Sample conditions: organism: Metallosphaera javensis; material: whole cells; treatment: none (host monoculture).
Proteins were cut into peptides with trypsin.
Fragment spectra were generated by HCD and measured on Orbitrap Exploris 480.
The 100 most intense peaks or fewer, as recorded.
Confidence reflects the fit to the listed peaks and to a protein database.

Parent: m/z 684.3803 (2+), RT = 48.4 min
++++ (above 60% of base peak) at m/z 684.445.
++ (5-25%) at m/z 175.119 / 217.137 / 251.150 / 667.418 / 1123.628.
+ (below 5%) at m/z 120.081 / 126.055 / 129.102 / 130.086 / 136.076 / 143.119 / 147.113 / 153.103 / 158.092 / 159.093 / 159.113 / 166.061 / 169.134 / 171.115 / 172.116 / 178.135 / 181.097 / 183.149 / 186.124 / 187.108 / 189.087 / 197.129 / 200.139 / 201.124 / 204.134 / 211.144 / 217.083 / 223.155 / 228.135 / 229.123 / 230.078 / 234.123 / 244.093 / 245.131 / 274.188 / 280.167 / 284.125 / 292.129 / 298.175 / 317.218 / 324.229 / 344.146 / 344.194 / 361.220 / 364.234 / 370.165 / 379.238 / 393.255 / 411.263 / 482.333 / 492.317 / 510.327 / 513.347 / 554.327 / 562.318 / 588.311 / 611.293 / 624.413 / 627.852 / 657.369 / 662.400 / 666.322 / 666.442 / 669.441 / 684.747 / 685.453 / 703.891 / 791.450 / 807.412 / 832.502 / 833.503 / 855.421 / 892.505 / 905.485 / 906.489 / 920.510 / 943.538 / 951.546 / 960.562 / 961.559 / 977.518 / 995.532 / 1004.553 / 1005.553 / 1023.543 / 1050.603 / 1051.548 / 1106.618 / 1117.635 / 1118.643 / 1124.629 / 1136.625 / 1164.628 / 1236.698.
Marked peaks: y1-18 = 129.102; y1-17 = 130.086; immonium Y = 136.076; y1 = 147.113; y2-18 = 186.124; y2-17 = 187.108; y2 = 204.134; a2 = 217.137; b2 = 245.131; y3 = 317.218; y9^2 = 562.318; internal YQYR = 611.293; y6 = 669.441; y7 = 832.502; y7+i = 833.503; b6 = 855.421; y8-17 = 943.538; y8 = 960.562; y8+i = 961.559; a8 = 1023.543; b8 = 1051.548; y9 = 1123.628; y9+i = 1124.629; a9 = 1136.625; b9 = 1164.628; y10 = 1236.698
Proposed peptides:
1) MIYQYRPVIGK [0.99]
Modified residues: none
Chemical formula: C64H102N16O15S
Monoisotopic mass: 1366.7431 Da
Precursor mass error: +2.1 ppm
Share of listed intensity explained: 20%
Cleavages seen: 9 of 10
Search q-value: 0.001
Neutral mass: 1366.746 Da
Specificity: one end was not made by the enzyme